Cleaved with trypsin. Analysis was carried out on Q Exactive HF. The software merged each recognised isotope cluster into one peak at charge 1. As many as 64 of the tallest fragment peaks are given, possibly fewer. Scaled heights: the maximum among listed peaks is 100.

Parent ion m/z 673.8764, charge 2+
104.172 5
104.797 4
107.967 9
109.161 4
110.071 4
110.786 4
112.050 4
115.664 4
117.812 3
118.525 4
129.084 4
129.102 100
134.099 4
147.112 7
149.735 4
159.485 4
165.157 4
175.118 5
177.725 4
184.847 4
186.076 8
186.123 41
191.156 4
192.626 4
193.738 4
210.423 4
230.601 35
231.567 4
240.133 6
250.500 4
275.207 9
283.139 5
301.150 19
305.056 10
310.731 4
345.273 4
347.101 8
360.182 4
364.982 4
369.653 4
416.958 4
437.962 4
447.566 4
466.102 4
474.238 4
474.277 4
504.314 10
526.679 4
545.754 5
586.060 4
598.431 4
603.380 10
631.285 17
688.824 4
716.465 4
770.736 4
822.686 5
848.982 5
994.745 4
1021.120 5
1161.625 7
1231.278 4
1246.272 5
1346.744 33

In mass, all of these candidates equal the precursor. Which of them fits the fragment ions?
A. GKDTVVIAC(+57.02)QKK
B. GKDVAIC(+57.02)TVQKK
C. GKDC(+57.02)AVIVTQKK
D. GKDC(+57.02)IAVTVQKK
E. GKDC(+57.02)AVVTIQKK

Answer: C
Compare the matched b and y ions: 5 for A, 7 for B, 9 for C, 6 for D and 7 for E.

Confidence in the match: almost certain
Identified fragments:
  129.10 y1-H2O
  147.11 y1
  186.12 b2
  275.21 y2
  283.14 b3-H2O
  301.15 b3
  347.10 int(DC(+57.02)A)
  504.31 y4
  603.38 y5
  631.29 b6
  716.47 y6
  1161.63 y10
  1346.74 p